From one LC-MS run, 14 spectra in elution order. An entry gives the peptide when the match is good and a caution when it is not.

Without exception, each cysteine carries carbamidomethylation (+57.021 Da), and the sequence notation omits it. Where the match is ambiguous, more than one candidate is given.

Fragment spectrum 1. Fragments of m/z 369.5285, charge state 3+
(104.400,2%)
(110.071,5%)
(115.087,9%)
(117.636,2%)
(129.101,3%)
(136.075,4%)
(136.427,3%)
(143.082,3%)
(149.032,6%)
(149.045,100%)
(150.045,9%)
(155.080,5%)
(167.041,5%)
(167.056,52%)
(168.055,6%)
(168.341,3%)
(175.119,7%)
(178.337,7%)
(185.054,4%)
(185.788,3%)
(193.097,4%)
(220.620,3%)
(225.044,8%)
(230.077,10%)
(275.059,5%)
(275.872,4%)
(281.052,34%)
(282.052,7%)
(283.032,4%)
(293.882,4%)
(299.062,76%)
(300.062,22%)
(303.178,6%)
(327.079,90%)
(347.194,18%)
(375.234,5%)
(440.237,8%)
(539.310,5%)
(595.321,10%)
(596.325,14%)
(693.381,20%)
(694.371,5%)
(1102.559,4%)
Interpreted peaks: 175.119 -> y1+, 303.178 -> y3+, 440.237 -> y4+, 220.620 -> y4++, 539.310 -> y5+, 596.325 -> y6+, 693.381 -> y7+, 347.194 -> y7++, 110.071 -> imm. H
Putative peptide: IDNAPGVHGAR [strong, 90%]
Matched intensity: 14%
Precursor neutral mass: 1105.564 Da
Stretches of unproven order: I1-A4, G9-A10

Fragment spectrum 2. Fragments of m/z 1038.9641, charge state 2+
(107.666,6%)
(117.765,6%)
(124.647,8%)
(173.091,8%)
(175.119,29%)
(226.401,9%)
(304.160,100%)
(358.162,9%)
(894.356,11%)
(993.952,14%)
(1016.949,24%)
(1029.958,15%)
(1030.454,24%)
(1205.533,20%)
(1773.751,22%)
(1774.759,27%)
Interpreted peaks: 175.119 -> y1+, 304.160 -> y2+, 1205.533 -> y10+, 173.091 -> b2+, 1773.751 -> b16+, 1029.958 -> parent-H2O++, 1030.454 -> parent-NH3++, 1774.759 -> b16+ M+1
Putative peptide: TATPCANRPNCVSTQDER [weak, 60%]
Precursor neutral mass: 2075.914 Da

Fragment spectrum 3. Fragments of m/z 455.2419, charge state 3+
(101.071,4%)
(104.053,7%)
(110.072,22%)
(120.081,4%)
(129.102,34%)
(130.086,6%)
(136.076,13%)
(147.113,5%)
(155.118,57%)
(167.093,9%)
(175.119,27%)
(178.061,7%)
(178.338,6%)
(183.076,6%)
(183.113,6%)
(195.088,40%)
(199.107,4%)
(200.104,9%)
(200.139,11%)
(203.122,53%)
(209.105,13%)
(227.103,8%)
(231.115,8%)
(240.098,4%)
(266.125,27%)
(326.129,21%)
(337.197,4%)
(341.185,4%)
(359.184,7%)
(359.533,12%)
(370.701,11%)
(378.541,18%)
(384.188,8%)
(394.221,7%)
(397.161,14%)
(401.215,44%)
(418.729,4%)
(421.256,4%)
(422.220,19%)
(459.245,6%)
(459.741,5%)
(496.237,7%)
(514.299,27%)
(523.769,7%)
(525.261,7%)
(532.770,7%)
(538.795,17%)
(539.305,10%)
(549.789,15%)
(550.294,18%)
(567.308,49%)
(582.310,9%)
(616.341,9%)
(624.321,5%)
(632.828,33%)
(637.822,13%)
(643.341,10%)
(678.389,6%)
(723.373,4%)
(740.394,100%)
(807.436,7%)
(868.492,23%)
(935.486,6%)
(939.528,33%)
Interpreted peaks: 175.119 -> y1+, 401.215 -> y3+, 514.299 -> y4+, 643.341 -> y5+, 740.394 -> y6+, 370.701 -> y6++, 868.492 -> y7+, 939.528 -> y8+, 538.795 -> y9++, 359.533 -> y9+++, 567.308 -> y10++, 378.541 -> y10+++, 632.828 -> y11++, 422.220 -> y11+++, 231.115 -> b2+, 496.237 -> b5+, 384.188 -> y3-NH3+, 723.373 -> y6-NH3+, 203.122 -> a2+, 167.093 -> internal-GH-CO, 195.088 -> internal-GH, 199.107 -> internal-PE-CO, 200.139 -> internal-AK, 209.105 -> internal-HA, 227.103 -> internal-PE, 266.125 -> internal-GHA, 326.129 -> internal-MGH, 337.197 -> internal-HAK, 394.221 -> internal-GHAK, 104.053 -> imm. M, 110.072 -> imm. H
Putative peptide: VMGHAKPELPER [very strong, 99%]
Matched intensity: 68%
Precursor neutral mass: 1362.704 Da
Stretches of unproven order: P10-E11

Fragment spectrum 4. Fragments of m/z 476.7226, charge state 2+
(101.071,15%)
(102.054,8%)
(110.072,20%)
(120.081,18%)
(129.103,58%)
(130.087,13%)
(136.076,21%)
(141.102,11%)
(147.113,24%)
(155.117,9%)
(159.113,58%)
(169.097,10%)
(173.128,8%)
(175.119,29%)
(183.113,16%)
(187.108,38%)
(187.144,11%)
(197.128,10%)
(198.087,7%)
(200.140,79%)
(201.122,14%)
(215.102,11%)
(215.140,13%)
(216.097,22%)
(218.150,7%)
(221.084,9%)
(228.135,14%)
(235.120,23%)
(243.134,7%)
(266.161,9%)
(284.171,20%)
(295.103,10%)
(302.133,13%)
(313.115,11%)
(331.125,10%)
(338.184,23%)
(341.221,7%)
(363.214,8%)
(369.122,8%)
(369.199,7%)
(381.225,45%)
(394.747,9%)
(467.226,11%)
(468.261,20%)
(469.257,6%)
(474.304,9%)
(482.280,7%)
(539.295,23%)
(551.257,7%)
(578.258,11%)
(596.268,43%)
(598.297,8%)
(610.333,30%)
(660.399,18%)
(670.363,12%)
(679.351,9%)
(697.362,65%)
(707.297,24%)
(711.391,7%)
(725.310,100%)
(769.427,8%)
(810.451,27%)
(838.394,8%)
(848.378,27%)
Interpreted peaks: 175.119 -> y1+, 338.184 -> y2+, 467.226 -> y3+, 596.268 -> y4+, 725.310 -> y5+, 838.394 -> y6+, 228.135 -> b2+, 578.258 -> y4-H2O+, 707.297 -> y5-H2O+, 200.140 -> a2+, 102.054 -> imm. E, 136.076 -> imm. Y
Putative peptide: NLEEEYR [very strong, 99%]
Matched intensity: 30%
Precursor neutral mass: 951.431 Da
Stretches of unproven order: none
Further peaks fit a co-eluting peptide: VSVDSQLSAASPHK/3 at m/z 475.92, with 147.113 -> y1+, 187.108 -> b2+, 284.171 -> y2+, 381.225 -> y3+, 468.261 -> y4+, 539.295 -> y5+, 610.333 -> y6+, 697.362 -> y7+, 810.451 -> y8+

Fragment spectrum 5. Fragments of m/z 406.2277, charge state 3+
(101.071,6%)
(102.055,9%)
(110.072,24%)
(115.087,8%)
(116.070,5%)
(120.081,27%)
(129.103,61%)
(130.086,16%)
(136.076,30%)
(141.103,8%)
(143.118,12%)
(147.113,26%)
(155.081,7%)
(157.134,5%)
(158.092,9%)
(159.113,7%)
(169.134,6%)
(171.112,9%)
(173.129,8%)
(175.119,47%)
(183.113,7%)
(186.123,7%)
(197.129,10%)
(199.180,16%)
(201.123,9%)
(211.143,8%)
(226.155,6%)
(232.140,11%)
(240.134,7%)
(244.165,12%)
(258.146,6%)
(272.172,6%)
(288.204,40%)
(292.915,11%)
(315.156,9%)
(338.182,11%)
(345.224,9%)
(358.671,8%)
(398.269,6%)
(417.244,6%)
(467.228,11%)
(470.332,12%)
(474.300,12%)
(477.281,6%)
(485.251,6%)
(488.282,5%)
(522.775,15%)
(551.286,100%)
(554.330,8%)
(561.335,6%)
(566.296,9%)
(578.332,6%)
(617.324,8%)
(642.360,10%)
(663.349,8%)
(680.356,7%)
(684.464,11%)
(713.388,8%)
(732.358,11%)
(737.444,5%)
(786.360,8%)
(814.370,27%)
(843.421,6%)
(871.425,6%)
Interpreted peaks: 175.119 -> y1+, 338.182 -> y2+, 467.228 -> y3+, 566.296 -> y4+, 663.349 -> y5+, 171.112 -> b2+, 554.330 -> b6+, 158.092 -> y1-NH3+, 141.103 -> b3-H2O++, 143.118 -> a2+, 102.055 -> imm. E, 136.076 -> imm. Y
Putative peptide: GLKPSAPVEYR [very strong, 99%]
Matched intensity: 20%
Precursor neutral mass: 1215.661 Da
Stretches of unproven order: G1-L2, K3-A6

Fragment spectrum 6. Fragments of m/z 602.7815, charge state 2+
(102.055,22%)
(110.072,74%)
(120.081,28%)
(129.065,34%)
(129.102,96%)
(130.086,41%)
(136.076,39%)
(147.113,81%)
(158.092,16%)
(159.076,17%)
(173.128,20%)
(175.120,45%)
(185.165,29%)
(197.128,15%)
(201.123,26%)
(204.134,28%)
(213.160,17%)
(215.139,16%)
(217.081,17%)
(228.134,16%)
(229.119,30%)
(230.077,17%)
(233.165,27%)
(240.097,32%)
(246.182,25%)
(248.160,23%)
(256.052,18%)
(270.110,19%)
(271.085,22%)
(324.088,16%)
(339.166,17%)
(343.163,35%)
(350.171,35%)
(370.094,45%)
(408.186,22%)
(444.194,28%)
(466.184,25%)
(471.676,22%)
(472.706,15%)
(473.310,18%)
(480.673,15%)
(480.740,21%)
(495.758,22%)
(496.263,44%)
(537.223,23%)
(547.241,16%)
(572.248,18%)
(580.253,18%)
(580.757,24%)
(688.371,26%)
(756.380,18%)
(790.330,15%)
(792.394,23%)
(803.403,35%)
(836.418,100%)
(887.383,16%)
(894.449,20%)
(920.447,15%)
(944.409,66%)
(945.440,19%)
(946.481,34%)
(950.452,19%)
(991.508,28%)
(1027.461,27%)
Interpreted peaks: 175.120 -> y1+, 547.241 -> y4+, 790.330 -> y6+, 887.383 -> y7+, 444.194 -> y7++, 944.409 -> y8+, 472.706 -> y8++, 158.092 -> y1-NH3+, 233.165 -> a2+, 102.055 -> imm. E, 120.081 -> imm. F
Putative peptide: LFGPDQDQER [strong, 90%]
Matched intensity: 16%
Precursor neutral mass: 1203.548 Da
Stretches of unproven order: L1-F2, D5-Q6, D7-E9

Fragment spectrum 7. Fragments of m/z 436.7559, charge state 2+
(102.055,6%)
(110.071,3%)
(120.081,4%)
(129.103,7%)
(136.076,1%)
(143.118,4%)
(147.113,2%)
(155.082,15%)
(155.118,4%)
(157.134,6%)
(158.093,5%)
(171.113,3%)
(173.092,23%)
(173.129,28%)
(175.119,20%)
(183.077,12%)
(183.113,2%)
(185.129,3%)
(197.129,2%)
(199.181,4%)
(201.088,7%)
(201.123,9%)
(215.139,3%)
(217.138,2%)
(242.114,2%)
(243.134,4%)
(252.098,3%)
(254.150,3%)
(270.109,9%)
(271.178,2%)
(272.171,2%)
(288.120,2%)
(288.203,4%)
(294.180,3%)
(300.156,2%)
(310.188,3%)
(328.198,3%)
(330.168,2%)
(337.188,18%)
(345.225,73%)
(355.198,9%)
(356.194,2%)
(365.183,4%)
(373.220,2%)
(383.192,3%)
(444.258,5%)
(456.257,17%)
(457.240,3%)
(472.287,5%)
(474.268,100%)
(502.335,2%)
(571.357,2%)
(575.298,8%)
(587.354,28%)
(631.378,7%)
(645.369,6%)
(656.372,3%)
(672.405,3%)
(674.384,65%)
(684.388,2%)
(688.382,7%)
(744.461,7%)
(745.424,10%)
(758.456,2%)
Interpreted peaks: 175.119 -> y1+, 373.220 -> y3+, 444.258 -> y4+, 575.298 -> y5+, 688.382 -> y6+, 185.129 -> b2+, 158.093 -> y1-NH3+, 356.194 -> y3-NH3+, 157.134 -> a2+
Putative peptide: AIIMAPTR [strong, 90%]
Matched intensity: 9%
Precursor neutral mass: 871.497 Da
Stretches of unproven order: A1-I2, P6-T7
Further peaks fit a co-eluting peptide: EASLEGLR/2 at m/z 437.73, with 201.088 -> b2+, 288.120 -> b3+, 288.203 -> y2+, 345.225 -> y3+, 474.268 -> y4+, 587.354 -> y5+, 674.384 -> y6+, 745.424 -> y7+

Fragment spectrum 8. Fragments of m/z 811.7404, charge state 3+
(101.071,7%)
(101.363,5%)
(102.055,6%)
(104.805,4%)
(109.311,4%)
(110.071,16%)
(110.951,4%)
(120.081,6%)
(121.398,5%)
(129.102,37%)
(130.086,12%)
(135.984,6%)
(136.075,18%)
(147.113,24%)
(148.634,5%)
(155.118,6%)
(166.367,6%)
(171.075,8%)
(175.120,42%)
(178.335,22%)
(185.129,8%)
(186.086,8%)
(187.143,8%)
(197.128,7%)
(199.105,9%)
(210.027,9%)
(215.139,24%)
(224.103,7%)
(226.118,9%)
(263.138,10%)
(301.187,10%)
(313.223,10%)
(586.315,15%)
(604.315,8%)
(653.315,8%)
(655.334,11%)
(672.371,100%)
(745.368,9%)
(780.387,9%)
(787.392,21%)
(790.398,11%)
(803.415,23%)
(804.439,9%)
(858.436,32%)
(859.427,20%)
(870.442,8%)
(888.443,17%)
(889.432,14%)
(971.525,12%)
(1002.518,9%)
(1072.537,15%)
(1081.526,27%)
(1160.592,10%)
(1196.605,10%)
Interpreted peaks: 175.120 -> y1+, 672.371 -> y6+, 787.392 -> y7+, 858.436 -> y8+, 971.525 -> y9+, 313.223 -> b3+, 586.315 -> b6+, 888.443 -> b9+, 1072.537 -> b22++, 655.334 -> y6-NH3+, 870.442 -> b9-H2O+
Putative peptide: KIATGDTSNLGDTSTLADPSVVDR [strong, 90%]
Matched intensity: 37%
Precursor neutral mass: 2432.199 Da
Stretches of unproven order: K1-A3, T4-D6, T7-N9, L10-T15, P19-V22

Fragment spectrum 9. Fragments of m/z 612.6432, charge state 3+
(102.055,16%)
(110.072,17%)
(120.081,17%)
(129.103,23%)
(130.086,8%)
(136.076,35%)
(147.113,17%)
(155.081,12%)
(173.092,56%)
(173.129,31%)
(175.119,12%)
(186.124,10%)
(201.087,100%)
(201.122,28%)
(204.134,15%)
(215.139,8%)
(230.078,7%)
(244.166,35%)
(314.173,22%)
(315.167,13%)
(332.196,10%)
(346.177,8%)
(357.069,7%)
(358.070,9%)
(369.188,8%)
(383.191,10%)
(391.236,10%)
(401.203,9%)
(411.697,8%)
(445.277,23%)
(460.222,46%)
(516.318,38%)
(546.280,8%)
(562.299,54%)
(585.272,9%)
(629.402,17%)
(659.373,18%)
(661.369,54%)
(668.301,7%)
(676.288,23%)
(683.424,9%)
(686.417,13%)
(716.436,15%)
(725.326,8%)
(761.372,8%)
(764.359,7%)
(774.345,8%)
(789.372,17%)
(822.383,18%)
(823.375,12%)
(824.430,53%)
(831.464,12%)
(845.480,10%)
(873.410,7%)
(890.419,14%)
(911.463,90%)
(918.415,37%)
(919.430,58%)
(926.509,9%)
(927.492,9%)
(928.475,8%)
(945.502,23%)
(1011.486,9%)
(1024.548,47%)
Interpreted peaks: 147.113 -> y1+, 204.134 -> y2+, 332.196 -> y3+, 445.277 -> y4+, 516.318 -> y5+, 629.402 -> y6+, 716.436 -> y7+, 831.464 -> y8+, 945.502 -> y9+, 129.103 -> y1-H2O+, 130.086 -> y1-NH3+, 186.124 -> y2-H2O+, 315.167 -> y3-NH3+, 927.492 -> y9-H2O+, 928.475 -> y9-NH3+, 774.345 -> b8-H2O+, 873.410 -> b9-H2O+, 136.076 -> imm. Y
Putative peptide: AGVDANYTVNDSLALQGK [very strong, 99%]
Matched intensity: 21%
Precursor neutral mass: 1834.908 Da
Stretches of unproven order: A1-V9
Further peaks fit a co-eluting peptide: AELSYVGNFPK/2 at m/z 612.82, with 201.087 -> b2+, 244.166 -> y2+, 314.173 -> b3+, 391.236 -> y3+, 401.203 -> b4+, 562.299 -> y5+, 661.369 -> y6+, 824.430 -> y7+, 911.463 -> y8+, 1024.548 -> y9+

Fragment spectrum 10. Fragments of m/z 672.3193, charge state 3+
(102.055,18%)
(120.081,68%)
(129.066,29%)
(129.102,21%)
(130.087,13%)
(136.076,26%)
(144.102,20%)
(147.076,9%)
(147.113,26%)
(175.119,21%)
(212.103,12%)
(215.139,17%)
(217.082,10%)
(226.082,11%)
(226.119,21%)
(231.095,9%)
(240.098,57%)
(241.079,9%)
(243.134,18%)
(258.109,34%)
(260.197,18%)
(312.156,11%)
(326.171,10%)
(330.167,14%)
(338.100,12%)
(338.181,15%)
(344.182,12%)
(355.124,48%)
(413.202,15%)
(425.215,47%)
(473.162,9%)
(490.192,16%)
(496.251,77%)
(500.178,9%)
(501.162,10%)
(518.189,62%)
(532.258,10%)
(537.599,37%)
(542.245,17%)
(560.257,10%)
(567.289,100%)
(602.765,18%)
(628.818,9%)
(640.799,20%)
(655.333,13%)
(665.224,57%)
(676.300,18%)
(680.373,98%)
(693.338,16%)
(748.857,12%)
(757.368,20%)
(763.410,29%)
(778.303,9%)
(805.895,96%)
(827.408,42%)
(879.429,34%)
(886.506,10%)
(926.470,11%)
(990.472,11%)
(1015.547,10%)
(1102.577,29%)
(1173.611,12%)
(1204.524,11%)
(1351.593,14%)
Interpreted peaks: 147.113 -> y1+, 260.197 -> y2+, 628.818 -> y10++, 693.338 -> y11++, 757.368 -> y12++, 805.895 -> y13++, 537.599 -> y13+++, 879.429 -> y14++, 258.109 -> b2+, 129.102 -> y1-H2O+, 130.087 -> y1-NH3+, 748.857 -> y12-NH3++, 240.098 -> b2-H2O+, 241.079 -> b2-NH3+, 102.055 -> a1+, 120.081 -> imm. F, 136.076 -> imm. Y
Putative peptide: EQFPQETADRYNEFLK [strong, 90%]
Matched intensity: 32%
Precursor neutral mass: 2013.936 Da
Stretches of unproven order: E1-Q2, T7-F14

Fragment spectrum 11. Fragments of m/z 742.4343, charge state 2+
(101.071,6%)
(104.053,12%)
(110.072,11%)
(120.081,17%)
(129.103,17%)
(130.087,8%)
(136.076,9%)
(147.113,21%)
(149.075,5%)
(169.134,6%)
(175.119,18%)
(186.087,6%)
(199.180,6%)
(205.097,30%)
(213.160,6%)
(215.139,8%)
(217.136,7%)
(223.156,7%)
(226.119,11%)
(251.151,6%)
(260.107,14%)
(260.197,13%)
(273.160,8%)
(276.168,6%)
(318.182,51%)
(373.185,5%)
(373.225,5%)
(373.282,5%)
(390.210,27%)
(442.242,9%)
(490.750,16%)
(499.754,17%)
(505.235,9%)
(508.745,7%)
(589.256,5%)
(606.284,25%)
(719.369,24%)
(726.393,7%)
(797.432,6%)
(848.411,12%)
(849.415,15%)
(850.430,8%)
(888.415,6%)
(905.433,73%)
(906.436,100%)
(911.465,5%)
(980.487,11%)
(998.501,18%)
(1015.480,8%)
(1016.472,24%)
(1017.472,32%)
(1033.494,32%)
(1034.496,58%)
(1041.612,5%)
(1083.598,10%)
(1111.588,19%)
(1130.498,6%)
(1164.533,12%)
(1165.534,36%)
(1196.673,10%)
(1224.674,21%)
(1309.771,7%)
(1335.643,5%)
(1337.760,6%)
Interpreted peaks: 147.113 -> y1+, 260.197 -> y2+, 373.282 -> y3+, 442.242 -> b4+, 726.393 -> b7+, 797.432 -> b8+, 911.465 -> b9+, 998.501 -> b10+, 499.754 -> b10++, 1111.588 -> b11+, 1224.674 -> b12+, 1337.760 -> b13+, 129.103 -> y1-H2O+, 130.087 -> y1-NH3+, 390.210 -> b8-H2O++, 980.487 -> b10-H2O+, 490.750 -> b10-H2O++, 1083.598 -> a11+, 1196.673 -> a12+
Putative peptide: RGIDNGIANSILIK [very strong, 99%]
Matched intensity: 24%
Precursor neutral mass: 1482.854 Da
Stretches of unproven order: R1-D4, N5-I7
Further peaks fit a co-eluting peptide: FGLMQGEITDNTR/2 at m/z 741.35, with 175.119 -> y1+, 205.097 -> b2+, 276.168 -> y2+, 318.182 -> b3+, 505.235 -> y4+, 606.284 -> y5+, 719.369 -> y6+, 848.411 -> y7+, 905.433 -> y8+, 1033.494 -> y9+, 1164.533 -> y10+

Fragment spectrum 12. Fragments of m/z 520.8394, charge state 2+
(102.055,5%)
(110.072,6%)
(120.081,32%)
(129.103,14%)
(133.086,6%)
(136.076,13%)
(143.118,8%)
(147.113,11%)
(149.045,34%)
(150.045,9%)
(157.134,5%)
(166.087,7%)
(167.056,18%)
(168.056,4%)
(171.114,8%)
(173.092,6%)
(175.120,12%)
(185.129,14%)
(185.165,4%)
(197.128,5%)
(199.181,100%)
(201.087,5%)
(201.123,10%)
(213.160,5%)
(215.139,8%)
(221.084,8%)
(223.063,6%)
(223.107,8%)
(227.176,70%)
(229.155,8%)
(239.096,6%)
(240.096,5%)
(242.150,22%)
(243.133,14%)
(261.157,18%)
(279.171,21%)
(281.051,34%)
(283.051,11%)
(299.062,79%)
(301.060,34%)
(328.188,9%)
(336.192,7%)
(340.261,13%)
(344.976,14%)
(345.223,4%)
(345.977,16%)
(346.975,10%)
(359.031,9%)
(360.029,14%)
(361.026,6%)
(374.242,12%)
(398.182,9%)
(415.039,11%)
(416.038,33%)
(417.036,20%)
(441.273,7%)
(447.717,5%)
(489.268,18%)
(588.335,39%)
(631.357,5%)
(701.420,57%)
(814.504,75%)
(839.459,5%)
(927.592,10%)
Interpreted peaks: 147.113 -> y1+, 261.157 -> y2+, 374.242 -> y3+, 489.268 -> y4+, 588.335 -> y5+, 701.420 -> y6+, 814.504 -> y7+, 927.592 -> y8+, 227.176 -> b2+, 340.261 -> b3+, 129.103 -> y1-H2O+, 199.181 -> a2+, 328.188 -> internal-LVD, 441.273 -> internal-ILVD
Putative peptide: LLILVDLNK [very strong, 99%]
Matched intensity: 41%
Precursor neutral mass: 1039.664 Da
Stretches of unproven order: none

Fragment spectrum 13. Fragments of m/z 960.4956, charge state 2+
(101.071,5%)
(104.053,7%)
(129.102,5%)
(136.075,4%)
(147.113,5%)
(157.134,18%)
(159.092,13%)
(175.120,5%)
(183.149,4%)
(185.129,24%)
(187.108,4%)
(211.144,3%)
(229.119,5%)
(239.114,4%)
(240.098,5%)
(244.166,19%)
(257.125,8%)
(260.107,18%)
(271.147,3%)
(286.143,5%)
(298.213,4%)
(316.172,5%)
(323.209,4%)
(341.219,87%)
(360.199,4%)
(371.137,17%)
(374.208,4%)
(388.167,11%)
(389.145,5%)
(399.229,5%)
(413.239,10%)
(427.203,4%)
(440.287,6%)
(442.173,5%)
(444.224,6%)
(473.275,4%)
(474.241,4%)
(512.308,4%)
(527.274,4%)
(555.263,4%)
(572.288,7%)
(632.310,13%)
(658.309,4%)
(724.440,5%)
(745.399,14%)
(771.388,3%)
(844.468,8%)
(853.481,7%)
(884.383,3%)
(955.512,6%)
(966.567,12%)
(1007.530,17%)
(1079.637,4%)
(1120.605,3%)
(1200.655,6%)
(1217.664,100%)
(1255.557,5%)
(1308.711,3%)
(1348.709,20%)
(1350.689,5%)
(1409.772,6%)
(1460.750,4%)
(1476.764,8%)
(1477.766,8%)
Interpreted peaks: 175.120 -> y1+, 360.199 -> y3+, 474.241 -> y4+, 632.310 -> y6+, 745.399 -> y7+, 844.468 -> y8+, 1007.530 -> y9+, 1120.605 -> y10+, 1217.664 -> y11+, 1348.709 -> y12+, 1476.764 -> y13+, 185.129 -> b2+, 316.172 -> b3+, 444.224 -> b4+, 572.288 -> b5+, 1200.655 -> y11-NH3+, 427.203 -> b4-NH3+, 555.263 -> b5-NH3+, 157.134 -> a2+, 183.149 -> internal-PI-CO, 211.144 -> internal-PI, 257.125 -> internal-QQ, 260.107 -> internal-MQ, 374.208 -> internal-PIY, 388.167 -> internal-MQQ, 473.275 -> internal-PIYV, 101.071 -> imm. Q, 104.053 -> imm. M, 136.075 -> imm. Y, 1477.766 -> y13+ M+1
Putative peptide: ALMQQMPIYVLSANGQR [very strong, 99%]
Matched intensity: 55%
Precursor neutral mass: 1918.977 Da
Stretches of unproven order: A1-L2, S12-A13, G15-Q16
Further peaks fit a co-eluting peptide: ALLDVTDNIIEGQVVPPK/2 at m/z 961.04, with 147.113 -> y1+, 244.166 -> y2+, 298.213 -> b3+, 341.219 -> y3+, 413.239 -> b4+, 440.287 -> y4+, 512.308 -> b5+, 724.440 -> y7+, 853.481 -> y8+, 955.512 -> b9+, 966.567 -> y9+, 1308.711 -> y12+, 1409.772 -> y13+

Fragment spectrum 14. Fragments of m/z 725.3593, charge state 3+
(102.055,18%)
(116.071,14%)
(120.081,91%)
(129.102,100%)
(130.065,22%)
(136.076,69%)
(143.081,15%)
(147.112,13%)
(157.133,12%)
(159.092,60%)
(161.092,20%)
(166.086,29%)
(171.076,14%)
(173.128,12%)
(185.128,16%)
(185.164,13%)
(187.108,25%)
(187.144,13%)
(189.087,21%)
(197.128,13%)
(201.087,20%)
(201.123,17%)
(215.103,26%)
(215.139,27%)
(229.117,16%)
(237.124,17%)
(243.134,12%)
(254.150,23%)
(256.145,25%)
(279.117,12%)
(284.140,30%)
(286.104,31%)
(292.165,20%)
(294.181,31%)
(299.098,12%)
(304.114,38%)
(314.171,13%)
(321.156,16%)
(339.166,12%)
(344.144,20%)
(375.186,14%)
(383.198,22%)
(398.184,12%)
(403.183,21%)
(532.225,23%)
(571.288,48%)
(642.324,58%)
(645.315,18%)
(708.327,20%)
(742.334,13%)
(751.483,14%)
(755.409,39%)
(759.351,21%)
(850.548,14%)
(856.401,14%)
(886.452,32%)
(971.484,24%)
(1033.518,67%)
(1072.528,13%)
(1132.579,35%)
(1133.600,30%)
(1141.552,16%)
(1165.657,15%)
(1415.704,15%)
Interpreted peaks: 166.086 -> y1+, 294.181 -> y2+, 571.288 -> y5+, 642.324 -> y6+, 755.409 -> y7+, 886.452 -> y8+, 1033.518 -> y9+, 1132.579 -> y10+, 189.087 -> b2+, 304.114 -> b3+, 403.183 -> b4+, 532.225 -> b5+, 645.315 -> b6+, 759.351 -> b7+, 856.401 -> b8+, 1141.552 -> b10+, 171.076 -> b2-H2O+, 286.104 -> b3-H2O+, 161.092 -> a2+, 375.186 -> a4+, 157.133 -> internal-IA-CO, 185.128 -> internal-IA, 187.108 -> internal-DV-CO, 201.123 -> internal-VE-CO, 215.103 -> internal-DV, 215.139 -> internal-EI-CO, 229.117 -> internal-VE, 243.134 -> internal-EI, 256.145 -> internal-PW-CO, 279.117 -> internal-FM, 284.140 -> internal-PW, 292.165 -> internal-YK, 344.144 -> internal-DVE, 398.184 -> internal-NPW, 102.055 -> imm. E, 120.081 -> imm. F, 136.076 -> imm. Y, 159.092 -> imm. W
Putative peptide: STDVEINPWVFMIAGGYKF [very strong, 99%]
Matched intensity: 68%
Precursor neutral mass: 2173.056 Da
Stretches of unproven order: S1-T2, G15-Y17

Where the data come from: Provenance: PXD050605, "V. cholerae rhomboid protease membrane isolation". The analysed material came from Vibrio cholerae O1 biovar El Tor str. N16961. Experimental condition: strain: N16961; material: membrane fraction; fraction: gel band 10. Proteolysis was carried out with trypsin. The spectra were recorded on Orbitrap Fusion Lumos.